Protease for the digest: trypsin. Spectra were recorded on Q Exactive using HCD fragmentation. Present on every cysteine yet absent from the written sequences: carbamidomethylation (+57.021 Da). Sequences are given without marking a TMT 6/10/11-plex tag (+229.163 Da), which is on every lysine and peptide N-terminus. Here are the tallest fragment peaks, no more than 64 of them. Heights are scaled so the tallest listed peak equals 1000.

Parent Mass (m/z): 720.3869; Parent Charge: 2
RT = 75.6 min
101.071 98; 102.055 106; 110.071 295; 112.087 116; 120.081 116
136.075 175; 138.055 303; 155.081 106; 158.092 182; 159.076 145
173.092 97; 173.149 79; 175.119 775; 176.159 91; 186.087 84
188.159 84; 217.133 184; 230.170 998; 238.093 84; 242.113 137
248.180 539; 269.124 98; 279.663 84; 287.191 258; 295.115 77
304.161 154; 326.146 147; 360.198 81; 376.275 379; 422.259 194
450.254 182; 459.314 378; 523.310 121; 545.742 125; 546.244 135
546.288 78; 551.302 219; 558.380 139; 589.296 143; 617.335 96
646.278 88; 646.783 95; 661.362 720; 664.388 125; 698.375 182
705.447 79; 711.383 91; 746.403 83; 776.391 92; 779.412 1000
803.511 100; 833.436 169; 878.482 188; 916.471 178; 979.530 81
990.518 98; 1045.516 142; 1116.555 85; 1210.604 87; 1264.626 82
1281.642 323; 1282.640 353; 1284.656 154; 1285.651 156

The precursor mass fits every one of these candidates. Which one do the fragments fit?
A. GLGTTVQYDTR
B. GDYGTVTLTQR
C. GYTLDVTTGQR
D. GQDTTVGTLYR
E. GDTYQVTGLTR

GYTLDVTTGQR, candidate C.

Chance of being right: 0.99
Peak annotations: 101.071 [imm(Q)] | 112.087 [imm(R-NH3)] | 136.075 [imm(Y)] | 158.092 [y1-NH3] | 175.119 [y1] | 230.170 [cleaved tag] | 287.191 [b1] | 360.198 [y3] | 422.259 [a2] | 450.254 [b2] | 523.310 [a3] | 551.302 [b3] | 661.362 [y6] | 664.388 [b4] | 711.383 [precursor-H2O^2] | 776.391 [y7] | 779.412 [b5] | 878.482 [b6] | 979.530 [b7] | 990.518 [y9]